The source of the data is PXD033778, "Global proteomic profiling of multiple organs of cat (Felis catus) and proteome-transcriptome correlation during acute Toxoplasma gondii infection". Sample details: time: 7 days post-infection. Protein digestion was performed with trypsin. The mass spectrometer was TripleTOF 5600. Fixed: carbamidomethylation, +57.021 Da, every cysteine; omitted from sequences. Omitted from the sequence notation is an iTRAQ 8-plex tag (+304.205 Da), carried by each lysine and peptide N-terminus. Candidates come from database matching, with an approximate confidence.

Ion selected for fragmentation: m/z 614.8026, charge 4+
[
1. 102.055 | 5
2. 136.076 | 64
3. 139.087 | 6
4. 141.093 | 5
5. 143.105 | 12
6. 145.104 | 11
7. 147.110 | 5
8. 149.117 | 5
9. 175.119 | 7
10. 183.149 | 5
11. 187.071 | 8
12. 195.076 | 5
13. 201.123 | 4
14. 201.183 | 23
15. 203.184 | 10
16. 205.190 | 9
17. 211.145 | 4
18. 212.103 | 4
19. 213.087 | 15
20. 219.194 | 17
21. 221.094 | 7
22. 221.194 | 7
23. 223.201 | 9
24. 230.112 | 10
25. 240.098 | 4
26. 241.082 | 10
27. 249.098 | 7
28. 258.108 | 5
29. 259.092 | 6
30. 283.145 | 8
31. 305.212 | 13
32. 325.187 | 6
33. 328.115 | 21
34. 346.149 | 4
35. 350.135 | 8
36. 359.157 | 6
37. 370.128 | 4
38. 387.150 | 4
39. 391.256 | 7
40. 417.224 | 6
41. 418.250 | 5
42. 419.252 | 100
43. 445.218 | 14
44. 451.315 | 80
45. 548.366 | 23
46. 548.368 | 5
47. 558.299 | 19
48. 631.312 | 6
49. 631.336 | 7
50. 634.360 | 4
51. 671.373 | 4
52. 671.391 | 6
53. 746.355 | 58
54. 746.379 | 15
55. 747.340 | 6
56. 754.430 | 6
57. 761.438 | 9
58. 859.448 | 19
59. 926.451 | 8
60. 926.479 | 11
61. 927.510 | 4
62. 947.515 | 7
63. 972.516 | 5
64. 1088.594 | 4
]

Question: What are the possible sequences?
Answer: NPDDITQEEYGEFYK
P(correct): 0.99
Competing matches: -

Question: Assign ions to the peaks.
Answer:
| m/z | ion |
|---|---|
| 102.055 | immonium E |
| 136.076 | immonium Y |
| 187.071 | GE internal |
| 212.103 | TQ-18 internal |
| 213.087 | PD internal |
| 230.112 | TQ internal |
| 240.098 | QE-18 internal |
| 241.082 | EE-18 internal |
| 258.108 | QE internal |
| 259.092 | EE internal |
| 305.212 | tag ion |
| 350.135 | EYG internal |
| 387.150 | QEE internal |
| 391.256 | a1 |
| 419.252 | b1 |
| 451.315 | y1 |
| 631.336 | b3 |
| 746.355 | b4 |
| 761.438 | y3 |
| 859.448 | b5 |
| 947.515 | y5 |

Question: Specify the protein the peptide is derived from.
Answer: Histidine kinase/HSP90-like ATPase domain-containing protein (HSP90AB1, A0ABI7XV76), residues 276 to 290.